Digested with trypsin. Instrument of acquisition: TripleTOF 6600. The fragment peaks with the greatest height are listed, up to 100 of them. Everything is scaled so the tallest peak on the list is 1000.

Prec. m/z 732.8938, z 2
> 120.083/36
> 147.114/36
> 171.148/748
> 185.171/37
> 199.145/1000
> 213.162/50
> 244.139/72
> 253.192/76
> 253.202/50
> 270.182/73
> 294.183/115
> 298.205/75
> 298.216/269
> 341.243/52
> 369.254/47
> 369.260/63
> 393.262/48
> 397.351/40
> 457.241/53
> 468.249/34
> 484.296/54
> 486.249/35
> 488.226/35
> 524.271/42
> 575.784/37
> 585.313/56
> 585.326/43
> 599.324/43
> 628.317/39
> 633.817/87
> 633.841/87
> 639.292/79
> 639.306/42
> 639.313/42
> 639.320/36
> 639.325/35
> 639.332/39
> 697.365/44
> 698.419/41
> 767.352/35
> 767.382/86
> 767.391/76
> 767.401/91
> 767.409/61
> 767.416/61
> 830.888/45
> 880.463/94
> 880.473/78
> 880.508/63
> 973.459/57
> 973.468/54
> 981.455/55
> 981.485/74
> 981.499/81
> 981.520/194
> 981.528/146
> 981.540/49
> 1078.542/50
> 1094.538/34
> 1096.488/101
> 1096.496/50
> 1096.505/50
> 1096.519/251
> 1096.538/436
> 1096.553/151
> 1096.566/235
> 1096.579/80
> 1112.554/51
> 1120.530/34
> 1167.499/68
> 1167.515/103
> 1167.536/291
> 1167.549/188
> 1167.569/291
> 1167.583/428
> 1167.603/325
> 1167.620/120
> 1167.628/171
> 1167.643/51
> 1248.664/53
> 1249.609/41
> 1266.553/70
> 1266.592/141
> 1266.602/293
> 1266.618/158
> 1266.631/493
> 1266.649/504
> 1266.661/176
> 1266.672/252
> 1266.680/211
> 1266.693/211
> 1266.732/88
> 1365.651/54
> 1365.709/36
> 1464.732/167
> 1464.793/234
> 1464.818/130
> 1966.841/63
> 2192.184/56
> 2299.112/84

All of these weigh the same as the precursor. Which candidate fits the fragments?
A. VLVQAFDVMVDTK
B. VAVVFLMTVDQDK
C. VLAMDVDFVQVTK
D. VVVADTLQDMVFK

Answer: D

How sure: 99%
Marked peaks: 147.114 = y1 | 294.183 = y2 | 639.320 = y5 | 767.382 = y6 | 880.463 = y7 | 981.499 = y8 | 1096.538 = y9 | 1167.569 = y10 | 1266.631 = y11 | 633.817 = y11++ | 1365.709 = y12 | 199.145 = b2 | 298.216 = b3 | 369.254 = b4 | 585.326 = b6 | 698.419 = b7 | 1078.542 = y9-H2O | 575.784 = y10-NH3++ | 1249.609 = y11-NH3 | 171.148 = a2 | 270.182 = int. VVA | 120.083 = F immonium